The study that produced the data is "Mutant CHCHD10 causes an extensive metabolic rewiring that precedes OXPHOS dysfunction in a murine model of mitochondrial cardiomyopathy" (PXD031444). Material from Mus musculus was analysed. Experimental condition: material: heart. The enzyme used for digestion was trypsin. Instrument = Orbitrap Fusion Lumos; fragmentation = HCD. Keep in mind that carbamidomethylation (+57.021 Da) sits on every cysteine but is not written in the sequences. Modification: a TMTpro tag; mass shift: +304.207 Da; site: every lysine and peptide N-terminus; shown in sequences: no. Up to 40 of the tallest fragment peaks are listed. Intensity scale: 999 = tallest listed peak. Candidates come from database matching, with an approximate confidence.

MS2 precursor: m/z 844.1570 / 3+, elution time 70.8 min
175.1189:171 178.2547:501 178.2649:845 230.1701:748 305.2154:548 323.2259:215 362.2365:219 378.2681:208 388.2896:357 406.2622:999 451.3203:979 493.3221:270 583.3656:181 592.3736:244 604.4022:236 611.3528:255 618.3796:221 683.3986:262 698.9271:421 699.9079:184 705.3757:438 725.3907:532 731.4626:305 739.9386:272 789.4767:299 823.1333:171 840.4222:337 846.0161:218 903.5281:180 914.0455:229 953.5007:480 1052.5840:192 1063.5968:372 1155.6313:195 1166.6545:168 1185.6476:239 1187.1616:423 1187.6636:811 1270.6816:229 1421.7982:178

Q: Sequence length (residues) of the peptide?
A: Number of residues: 14.

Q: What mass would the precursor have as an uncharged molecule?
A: It comes to 2529.449 Da, via (m/z − 1.00728) × 3.

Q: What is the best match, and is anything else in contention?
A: TPSDVKELVLDNCK, probable

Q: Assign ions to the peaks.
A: 406.2622 b1 | 451.3203 y1 | 305.2154 tag ion | 725.3907 y3 | 953.5007 y5 | 705.3757 b4 | 840.4222 y4 | 789.4767 b9^2+ | 739.9386 b8^2+ | 683.3986 b7^2+ | 611.3528 y2 | 846.0161 b10^2+ | 378.2681 a1 | 1052.5840 y6 | 903.5281 b11^2+